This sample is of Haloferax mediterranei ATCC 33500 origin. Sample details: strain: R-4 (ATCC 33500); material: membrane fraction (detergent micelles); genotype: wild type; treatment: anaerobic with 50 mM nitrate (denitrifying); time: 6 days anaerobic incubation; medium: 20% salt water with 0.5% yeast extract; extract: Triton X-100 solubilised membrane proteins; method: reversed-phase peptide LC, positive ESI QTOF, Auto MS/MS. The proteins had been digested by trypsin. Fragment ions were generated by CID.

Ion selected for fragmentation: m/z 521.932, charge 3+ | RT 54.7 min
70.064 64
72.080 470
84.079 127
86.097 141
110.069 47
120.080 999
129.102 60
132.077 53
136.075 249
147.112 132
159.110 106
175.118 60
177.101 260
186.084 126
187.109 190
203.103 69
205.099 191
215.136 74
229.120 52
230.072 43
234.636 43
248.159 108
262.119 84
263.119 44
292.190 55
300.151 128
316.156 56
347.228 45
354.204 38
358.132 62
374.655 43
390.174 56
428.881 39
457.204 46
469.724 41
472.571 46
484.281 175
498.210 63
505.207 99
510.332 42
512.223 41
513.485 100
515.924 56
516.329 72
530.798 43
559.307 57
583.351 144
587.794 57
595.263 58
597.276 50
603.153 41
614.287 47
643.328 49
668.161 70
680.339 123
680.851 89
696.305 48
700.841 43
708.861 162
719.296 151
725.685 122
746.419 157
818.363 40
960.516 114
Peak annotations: 147.11 (y1); 248.16 (y2); 347.23 (y3); 484.28 (y4); 583.35 (y5); 746.42 (y6); 960.52 (y8); 680.34 (y12^2); 708.86 (y13^2); 205.10 (b2); 262.12 (b3); 390.17 (b4); 505.21 (b5); 719.30 (b7); 818.36 (b8); 129.10 (y1-H2O); 643.33 (y11-NH3^2); 700.84 (b13-NH3^2); 177.10 (a2); 515.92 (precursor-H2O^3); 358.13 (int. GGQD); 72.08 (Imm-V); 84.08 (Imm-K-NH3); 110.07 (Imm-H); 120.08 (Imm-F); 136.08 (Imm-Y)
Possible peptides: {"FGGQDVDVYVHVTK": 0.99}
Modified residues: none | Calculated monoisotopic mass: 1562.7729 Da | Organism: Haloferax mediterranei | Observed mass: 1562.774 Da | Order not shown by the fragments: none